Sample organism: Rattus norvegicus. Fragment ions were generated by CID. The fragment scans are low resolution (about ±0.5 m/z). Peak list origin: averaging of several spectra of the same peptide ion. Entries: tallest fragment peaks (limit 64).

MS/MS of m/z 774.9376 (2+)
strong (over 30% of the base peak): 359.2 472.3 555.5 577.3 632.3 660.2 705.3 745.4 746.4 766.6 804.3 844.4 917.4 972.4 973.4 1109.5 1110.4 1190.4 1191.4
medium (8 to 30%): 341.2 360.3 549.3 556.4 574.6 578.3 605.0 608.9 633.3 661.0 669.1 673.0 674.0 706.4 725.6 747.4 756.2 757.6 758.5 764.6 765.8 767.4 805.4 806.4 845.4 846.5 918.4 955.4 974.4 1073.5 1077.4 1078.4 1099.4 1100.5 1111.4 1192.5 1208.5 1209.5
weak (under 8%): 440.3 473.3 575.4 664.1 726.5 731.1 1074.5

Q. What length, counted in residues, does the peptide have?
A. Length: 13 residues.

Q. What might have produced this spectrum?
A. VLQVHQVLC(+57.02)IPSR
Probability correct: 0.99

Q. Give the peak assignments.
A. 341.2 -> b3; 359.2 -> y3; 360.3 -> y3+i; 440.3 -> b4; 472.3 -> y4; 473.3 -> y4+i; 549.3 -> a5; 555.5 -> y9^2; 577.3 -> b5; 578.3 -> b5+i; 605.0 -> y10^2; 632.3 -> y5; 633.3 -> y5+i; 669.1 -> y11^2; 705.3 -> b6; 706.4 -> b6+i; 725.6 -> y12^2; 745.4 -> y6; 746.4 -> y6+i; 765.8 -> prec-18^2; 804.3 -> b7; 805.4 -> b7+i; 844.4 -> y7; 845.4 -> y7+i; 917.4 -> b8; 918.4 -> b8+i; 955.4 -> y8-17; 972.4 -> y8; 973.4 -> y8+i; 1077.4 -> b9; 1078.4 -> b9+i; 1109.5 -> y9; 1110.4 -> y9+i; 1190.4 -> b10; 1191.4 -> b10+i; 1208.5 -> y10; 1209.5 -> y10+i

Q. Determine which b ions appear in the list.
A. b3, b4, b5, b6, b7, b8, b9 and b10.

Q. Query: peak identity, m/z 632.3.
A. What appears at m/z 632.3 is y5, namely the last 5 residues (CIPSR), charge 1+.